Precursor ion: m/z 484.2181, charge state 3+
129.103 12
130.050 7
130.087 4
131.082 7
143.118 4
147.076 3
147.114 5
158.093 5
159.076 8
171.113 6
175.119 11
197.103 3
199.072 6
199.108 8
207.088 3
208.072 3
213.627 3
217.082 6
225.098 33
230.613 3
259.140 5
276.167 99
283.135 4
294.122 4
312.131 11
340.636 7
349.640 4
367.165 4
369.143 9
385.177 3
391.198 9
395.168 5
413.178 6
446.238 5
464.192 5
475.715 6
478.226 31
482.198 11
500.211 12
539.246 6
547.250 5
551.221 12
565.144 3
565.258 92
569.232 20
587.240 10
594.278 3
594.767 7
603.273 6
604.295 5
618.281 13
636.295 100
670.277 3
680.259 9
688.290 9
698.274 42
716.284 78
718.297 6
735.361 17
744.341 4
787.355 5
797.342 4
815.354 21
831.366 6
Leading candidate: SHSTSSEVASSDTR (near certain, 99%)
PTMs: none
Formula: C55H91N19O27
Mass error: -0.5 ppm
Bonds covered: 12 of 13
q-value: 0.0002
Precursor neutral mass: 1449.632 Da
Stretches of unproven order: S1-H2
Ion assignments: 175.119 y1 +R; 276.167 y2 +T; 391.198 y3 +D; 478.226 y4 +S; 565.258 y5 +S; 283.135 y5(2+); 636.295 y6 +A; 735.361 y7 +V; 225.098 b2 +SH; 312.131 b3 +S; 413.178 b4 +T; 500.211 b5 +S; 587.240 b6 +S; 294.122 b6(2+); 716.284 b7 +E; 815.354 b8 +V; 158.093 y1-17; 259.140 y2-17; 230.613 y4-18(2+); 547.250 y5-18; 618.281 y6-18; 207.088 b2-18; 395.168 b4-18; 482.198 b5-18; 569.232 b6-18; 698.274 b7-18; 349.640 b7-18(2+); 797.342 b8-18; 197.103 a2; 688.290 a7; 787.355 a8; 131.082 internal-AS-28; 143.118 internal-VA-28; 159.076 internal-AS; 171.113 internal-VA; 199.072 internal-SE-18; 217.082 internal-SE

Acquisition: Conditions of this sample: strain: H9c2. Peptides were generated by digestion with trypsin. Fragmentation = HCD.